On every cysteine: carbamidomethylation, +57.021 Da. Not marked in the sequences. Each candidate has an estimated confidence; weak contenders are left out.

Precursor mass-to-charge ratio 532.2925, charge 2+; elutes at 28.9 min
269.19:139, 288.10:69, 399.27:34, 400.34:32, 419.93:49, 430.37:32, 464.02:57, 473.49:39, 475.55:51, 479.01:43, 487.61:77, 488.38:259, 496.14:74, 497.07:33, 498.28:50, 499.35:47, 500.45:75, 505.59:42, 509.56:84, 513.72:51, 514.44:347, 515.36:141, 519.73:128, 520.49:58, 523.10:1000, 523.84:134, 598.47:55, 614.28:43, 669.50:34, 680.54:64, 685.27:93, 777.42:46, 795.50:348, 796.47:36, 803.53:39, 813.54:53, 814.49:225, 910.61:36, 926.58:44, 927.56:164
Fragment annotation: y2 269.19 | precursor-H2O++ 523.10 | b6 680.54 | y6 685.27 | b7-H2O 777.42 | b7 795.50 | y7 814.49 | y8-NH3 910.61 | y8 927.56
Best match: K[Label:13C(6)15N(2)]IEAMVDNK[Label:13C(6)15N(2)]
ID confidence: secure, 98%
Not ruled out: -
Modifications: a heavy SILAC label on K1 and a heavy SILAC label on K9
Chemical formula: C32[13C]12H78N8[15N]4O15S
Explained intensity: 48%
Backbone bonds with an ion: 5 of 8
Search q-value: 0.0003
Protein: Uncharacterized protein (NWMN_1187, A0A0H3KCG1)
Order taken from the database: A4-V6, N8-K9

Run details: In terms of species, the sample is from Staphylococcus aureus subsp. aureus str. Newman. Digestion was done with trypsin. Fragmentation = CID. Fragment tolerance: 0.5 m/z.